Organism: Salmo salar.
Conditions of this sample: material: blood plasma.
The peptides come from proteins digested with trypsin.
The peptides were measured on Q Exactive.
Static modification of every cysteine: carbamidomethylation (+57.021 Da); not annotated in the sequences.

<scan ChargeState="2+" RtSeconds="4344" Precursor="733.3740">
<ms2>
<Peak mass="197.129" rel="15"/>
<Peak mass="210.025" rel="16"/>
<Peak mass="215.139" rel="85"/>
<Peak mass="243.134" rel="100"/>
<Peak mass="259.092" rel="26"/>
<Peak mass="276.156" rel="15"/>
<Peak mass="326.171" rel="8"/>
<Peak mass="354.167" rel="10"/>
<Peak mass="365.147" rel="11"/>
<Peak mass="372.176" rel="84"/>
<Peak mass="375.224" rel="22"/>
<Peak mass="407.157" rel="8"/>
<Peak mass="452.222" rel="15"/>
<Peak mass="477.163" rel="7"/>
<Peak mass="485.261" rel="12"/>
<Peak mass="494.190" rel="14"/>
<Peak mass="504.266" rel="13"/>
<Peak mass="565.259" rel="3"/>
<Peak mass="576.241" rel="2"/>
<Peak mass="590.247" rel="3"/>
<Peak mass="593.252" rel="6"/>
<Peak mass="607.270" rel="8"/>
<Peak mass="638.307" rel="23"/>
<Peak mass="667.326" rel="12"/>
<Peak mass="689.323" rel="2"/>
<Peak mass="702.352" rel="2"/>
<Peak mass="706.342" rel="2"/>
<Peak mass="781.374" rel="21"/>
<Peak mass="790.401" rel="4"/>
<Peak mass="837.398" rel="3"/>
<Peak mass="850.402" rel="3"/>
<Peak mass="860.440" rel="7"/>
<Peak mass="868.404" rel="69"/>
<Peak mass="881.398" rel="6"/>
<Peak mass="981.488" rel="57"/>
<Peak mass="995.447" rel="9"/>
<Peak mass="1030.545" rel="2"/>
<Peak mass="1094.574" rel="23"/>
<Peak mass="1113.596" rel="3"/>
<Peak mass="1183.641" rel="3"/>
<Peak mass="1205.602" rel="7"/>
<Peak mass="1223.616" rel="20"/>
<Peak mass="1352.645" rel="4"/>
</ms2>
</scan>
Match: IEEILSNYEVEK
Match probability: 99%
Modified residues: none; Theoretical neutral mass: 1464.7348 Da; Error: -0.9 ppm; Intensity explained: 80%; Bond coverage: 9 of 11; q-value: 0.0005; From protein: Apolipoprotein B-100 (LOC106571178, A0A1S3M854)
Fragment matches: 276.16 y2, 375.22 y3, 504.27 y4, 667.33 y5, 781.37 y6, 868.40 y7, 981.49 y8, 1094.57 y9, 1223.62 y10, 243.13 b2, 372.18 b3, 485.26 b4, 1205.60 y10-H2O, 354.17 b3-H2O, 215.14 a2, 259.09 EE internal, 365.15 SNY internal, 407.16 NYE internal, 494.19 SNYE internal